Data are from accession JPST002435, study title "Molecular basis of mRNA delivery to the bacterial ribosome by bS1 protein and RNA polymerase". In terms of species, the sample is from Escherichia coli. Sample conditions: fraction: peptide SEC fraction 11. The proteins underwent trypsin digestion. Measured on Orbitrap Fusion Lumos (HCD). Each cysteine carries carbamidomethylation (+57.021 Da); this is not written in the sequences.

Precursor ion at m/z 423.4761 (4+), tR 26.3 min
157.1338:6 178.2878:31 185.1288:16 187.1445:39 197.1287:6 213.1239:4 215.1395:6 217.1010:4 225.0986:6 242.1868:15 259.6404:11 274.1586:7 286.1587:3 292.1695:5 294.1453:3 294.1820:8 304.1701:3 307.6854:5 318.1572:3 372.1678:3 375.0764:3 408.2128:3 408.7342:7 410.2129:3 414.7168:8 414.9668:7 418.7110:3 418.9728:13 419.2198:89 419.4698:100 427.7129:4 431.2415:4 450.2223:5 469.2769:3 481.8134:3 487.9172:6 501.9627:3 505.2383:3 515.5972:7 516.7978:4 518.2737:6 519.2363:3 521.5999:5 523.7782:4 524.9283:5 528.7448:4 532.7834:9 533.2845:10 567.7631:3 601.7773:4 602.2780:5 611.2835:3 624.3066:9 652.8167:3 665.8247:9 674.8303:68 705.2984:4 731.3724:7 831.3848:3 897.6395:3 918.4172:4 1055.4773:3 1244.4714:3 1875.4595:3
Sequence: KTITIRDESESHFK [near certain, 99%]
Modifications: none
Molecular formula: C73H119N21O25
Theoretical neutral mass: 1689.8686 Da
Mass error: +4.0 ppm
Matched intensity: 56%
Bond coverage: 9 of 13
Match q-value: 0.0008
Protein: N(4)-acetylcytidine amidohydrolase (yqfB, P67604)
Residues: 21-34
Residues whose order the peaks leave open: R6-E10
Fragment ions: 213.1239 b2-NH3; 259.6404 y4++; 294.1820 y2; 372.1678 internal SHF; 418.9728 parent-H2O++++; 419.2198 parent-NH3++++; 419.4698 parent-NH3++++ iso1; 431.2415 y3; 450.2223 y11+++; 487.9172 y12+++; 515.5972 b13+++; 518.2737 y4; 521.5999 y13+++; 567.7631 y9++; 624.3066 y10++; 665.8247 y11-H2O++; 674.8303 y11++; 731.3724 y12++